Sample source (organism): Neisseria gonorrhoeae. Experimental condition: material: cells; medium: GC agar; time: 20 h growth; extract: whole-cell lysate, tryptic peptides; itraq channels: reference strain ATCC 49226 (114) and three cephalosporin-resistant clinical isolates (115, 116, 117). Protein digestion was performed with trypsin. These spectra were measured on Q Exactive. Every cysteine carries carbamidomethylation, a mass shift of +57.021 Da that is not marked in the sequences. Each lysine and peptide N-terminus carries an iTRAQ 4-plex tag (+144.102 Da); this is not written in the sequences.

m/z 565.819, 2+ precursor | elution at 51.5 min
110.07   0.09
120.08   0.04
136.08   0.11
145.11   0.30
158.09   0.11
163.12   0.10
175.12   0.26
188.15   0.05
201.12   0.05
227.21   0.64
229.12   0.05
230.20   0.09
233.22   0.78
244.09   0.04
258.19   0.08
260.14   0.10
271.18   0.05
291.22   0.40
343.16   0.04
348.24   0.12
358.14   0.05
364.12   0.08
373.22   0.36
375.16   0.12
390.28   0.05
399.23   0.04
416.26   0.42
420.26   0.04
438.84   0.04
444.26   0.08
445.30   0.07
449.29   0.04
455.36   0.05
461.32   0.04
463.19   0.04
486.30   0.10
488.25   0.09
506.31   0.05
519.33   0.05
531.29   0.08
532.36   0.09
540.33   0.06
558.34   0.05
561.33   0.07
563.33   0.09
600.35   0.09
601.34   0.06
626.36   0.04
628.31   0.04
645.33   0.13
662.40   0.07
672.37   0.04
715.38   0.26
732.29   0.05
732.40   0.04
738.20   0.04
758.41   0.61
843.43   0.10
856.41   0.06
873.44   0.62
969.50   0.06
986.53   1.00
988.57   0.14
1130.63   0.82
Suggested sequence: LDLNDQLR
Reliability: very high
Modified residues: only the fixed ones
Formula: C45[13C]3H83N14[15N]O16
Calculated monoisotopic mass: 1129.6213 Da
Cleavages seen: 7 of 7
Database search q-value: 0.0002
Protein's organism: Neisseria gonorrhoeae
Observed mass: 1129.623 Da
Order not shown by the fragments: none
Assigned peaks:
intact tag: 145.11
y1-NH3: 158.09
y1: 175.12
a1: 230.20
b1: 258.19
y2-NH3: 271.18
internal DLN: 343.16
internal NDQ: 358.14
b2: 373.22
y3-NH3: 399.23
y3: 416.26
b3: 486.30
y4: 531.29
b4: 600.35
y5-NH3: 628.31
y5: 645.33
b5: 715.38
y6: 758.41
b6: 843.43
y7-NH3: 856.41
y7: 873.44
precursor: 1130.63